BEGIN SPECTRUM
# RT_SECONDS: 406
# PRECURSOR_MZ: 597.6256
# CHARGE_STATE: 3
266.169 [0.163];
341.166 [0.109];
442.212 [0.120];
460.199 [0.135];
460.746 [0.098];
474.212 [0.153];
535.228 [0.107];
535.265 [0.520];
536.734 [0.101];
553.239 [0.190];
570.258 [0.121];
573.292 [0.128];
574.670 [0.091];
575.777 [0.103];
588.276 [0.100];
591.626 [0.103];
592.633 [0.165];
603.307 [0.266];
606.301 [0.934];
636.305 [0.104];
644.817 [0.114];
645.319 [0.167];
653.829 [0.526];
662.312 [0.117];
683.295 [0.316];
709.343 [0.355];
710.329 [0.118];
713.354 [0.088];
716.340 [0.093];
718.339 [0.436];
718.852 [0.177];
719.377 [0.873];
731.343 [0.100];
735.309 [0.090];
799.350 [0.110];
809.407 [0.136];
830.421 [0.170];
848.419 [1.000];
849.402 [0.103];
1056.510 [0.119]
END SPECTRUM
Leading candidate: (cam)-QGLETDNKELAC(cam)EVK
Certainty: weak
Assigned peaks:
535.265 y4
588.276 y5-H2O
591.626 parent-H2O 3+
603.307 y10 2+
606.301 y5
644.817 y11-H2O 2+
645.319 y11-NH3 2+
653.829 y11 2+
683.295 b6-H2O
709.343 y12-H2O 2+
718.339 y12 2+
719.377 y6
830.421 y7-H2O
848.419 y7

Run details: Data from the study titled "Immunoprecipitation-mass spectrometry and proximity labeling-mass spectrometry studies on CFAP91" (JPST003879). The analysed material came from Mus musculus. The study asks which proteins interact with or lie close to the radial spoke 3 protein CFAP91 in mouse testis and sperm. Testis lysates from wild-type mice and from Cfap91 knockout mice rescued with a CFAP91-BioID2-3xFLAG transgene were immunoprecipitated with anti-FLAG. Sperm from the same genotypes were biotin-labelled and streptavidin pull-downs were analysed by LC-MS/MS. Recorded for this sample: method: nanoLC-MS/MS, timsTOF Pro. The peptides come from proteins digested with trypsin.